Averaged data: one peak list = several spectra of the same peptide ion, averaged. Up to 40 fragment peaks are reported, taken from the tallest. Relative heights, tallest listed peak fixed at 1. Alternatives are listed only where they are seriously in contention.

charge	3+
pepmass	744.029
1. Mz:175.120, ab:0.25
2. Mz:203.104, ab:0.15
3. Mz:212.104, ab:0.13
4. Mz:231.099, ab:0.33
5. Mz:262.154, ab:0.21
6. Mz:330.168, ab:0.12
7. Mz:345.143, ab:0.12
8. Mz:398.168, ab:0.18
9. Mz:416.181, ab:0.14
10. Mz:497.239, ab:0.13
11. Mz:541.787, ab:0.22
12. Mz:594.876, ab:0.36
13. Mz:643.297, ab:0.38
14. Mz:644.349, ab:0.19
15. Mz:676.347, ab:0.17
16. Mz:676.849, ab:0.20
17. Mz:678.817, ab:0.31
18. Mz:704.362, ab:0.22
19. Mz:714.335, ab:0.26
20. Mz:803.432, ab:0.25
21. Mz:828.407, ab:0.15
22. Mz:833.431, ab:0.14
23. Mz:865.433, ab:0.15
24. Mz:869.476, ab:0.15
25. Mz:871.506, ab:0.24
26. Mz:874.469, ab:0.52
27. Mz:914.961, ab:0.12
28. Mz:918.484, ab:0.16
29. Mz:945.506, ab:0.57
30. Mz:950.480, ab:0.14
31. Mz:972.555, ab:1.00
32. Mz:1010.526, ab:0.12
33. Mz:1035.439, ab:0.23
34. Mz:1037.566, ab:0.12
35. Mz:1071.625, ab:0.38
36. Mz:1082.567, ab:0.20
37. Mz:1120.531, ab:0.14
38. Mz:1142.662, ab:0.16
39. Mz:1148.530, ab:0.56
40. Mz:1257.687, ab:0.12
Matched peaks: 175.120 = y1, 262.154 = y2, 704.362 = y6, 803.432 = y7, 874.469 = y8, 945.506 = y9, 1082.567 = y10, 541.787 = y10(2+), 1035.439 = b9, 1148.530 = b10, 643.297 = b11(2+), 678.817 = b12(2+), 714.335 = b13(2+), 1120.531 = a10
Assignment: TGRPDEESYLHAAVELAESR
Posterior probability: 0.90
Chemical formula: C94H148N28O35; Monoisotopic mass: 2229.0662 Da; Matched intensity: 44%; Bonds covered: 8 of 19; Stretches of unproven order: T1-Y9, E15-E18

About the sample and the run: Sample from Escherichia coli. Which fragmentation method? HCD.